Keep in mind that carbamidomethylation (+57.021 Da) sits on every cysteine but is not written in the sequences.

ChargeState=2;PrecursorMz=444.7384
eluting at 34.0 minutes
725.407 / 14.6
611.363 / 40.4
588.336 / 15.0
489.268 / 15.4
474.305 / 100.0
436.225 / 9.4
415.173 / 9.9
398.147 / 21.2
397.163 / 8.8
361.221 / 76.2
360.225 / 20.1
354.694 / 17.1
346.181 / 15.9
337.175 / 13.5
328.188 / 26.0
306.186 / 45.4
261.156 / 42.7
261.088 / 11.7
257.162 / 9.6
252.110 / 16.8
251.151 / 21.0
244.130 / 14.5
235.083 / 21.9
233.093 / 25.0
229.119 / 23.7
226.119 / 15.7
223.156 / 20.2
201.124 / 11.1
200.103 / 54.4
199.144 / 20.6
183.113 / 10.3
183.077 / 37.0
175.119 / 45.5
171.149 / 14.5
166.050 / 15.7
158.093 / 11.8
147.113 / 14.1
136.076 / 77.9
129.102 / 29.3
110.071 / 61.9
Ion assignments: 175.119: y1; 361.221: y3; 474.305: y4; 611.363: y5; 306.186: y5 2+; 725.407: y6; 415.173: b3; 158.093: y1-NH3; 257.162: y2-NH3; 354.694: y6-NH3 2+; 261.088: b2-NH3; 397.163: b3-H2O; 398.147: b3-NH3; 436.225: prec-NH3 2+; 183.113: int LS-H2O; 201.124: int LS; 223.156: int HL-CO; 251.151: int HL; 252.110: int NH; 110.071: immonium H; 136.076: immonium Y
Peptide: YNHLSVR (confidence 99%)
PTMs: none
Calculated mass: 887.4613 Da
Error: +1.0 ppm
Matched intensity: 60%
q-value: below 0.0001
Source protein: tRNA (guanine-N(1)-)-methyltransferase C-terminal domain-containing protein (HMPREF0397_2116, D5RFY1)
Location: 167-173
Protein's organism: Fusobacterium nucleatum
Precursor neutral mass: 887.462 Da

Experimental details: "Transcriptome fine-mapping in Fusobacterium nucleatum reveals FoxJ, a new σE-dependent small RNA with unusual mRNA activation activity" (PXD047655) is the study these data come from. The sample was taken from Fusobacterium nucleatum subsp. nucleatum ATCC 23726. Sample conditions: strain: ATCC 23726; material: cells; genome: NZ_CP028109.1. Proteins were cut into peptides with trypsin. MS instrument: Orbitrap Fusion | fragmentation: HCD.